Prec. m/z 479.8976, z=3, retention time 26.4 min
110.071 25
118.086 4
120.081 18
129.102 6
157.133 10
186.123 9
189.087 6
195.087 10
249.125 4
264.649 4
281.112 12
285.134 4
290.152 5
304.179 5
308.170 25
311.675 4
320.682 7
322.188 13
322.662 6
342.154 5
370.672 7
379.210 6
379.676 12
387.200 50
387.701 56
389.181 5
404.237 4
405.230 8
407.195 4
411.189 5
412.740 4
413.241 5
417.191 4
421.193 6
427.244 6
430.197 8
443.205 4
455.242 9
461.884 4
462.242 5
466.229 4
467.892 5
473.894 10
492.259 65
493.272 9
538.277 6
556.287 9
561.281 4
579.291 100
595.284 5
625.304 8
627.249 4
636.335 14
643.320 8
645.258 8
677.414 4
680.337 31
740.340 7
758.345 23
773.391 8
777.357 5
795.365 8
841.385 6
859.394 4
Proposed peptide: LGHFTSDTSSRMV (confidence 99%)
Chemical formula: C60H96N18O21S
Calculated mass: 1436.6718 Da
Mass error: -0.6 ppm
Backbone bonds with an ion: 10 of 12
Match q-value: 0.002
Measured neutral mass: 1436.671 Da
Residues the ladder does not order: L1-H3
Peak identities: imm. H (110.071), y1 (118.086), imm. F (120.081), internal TS (189.087), internal GH (195.087), y2 (249.125), internal HF (285.134), y5^2 (290.152), b3 (308.170), internal GHF (342.154), b7-18^2 (370.672), b7^2 (379.676), y7-18^2 (389.181), y3 (405.230), b8-18^2 (421.193), a4 (427.244), b8^2 (430.197), internal GHFT (443.205), b4 (455.242), prec-18^3 (473.894), y4 (492.259), b5-18 (538.277), b5 (556.287), y5-18 (561.281), y5 (579.291), b11^2 (595.284), b6-18 (625.304), b6 (643.320), y6 (680.337), b7-18 (740.340), b7 (758.345), y7-18 (777.357), y7 (795.365), b8-18 (841.385), b8 (859.394)

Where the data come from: Recorded for this sample: run type: standard; material: synthetic tryptic peptide pool. Instrument: Orbitrap Fusion ETD, HCD. No biological sample was used; the peptides were synthesised.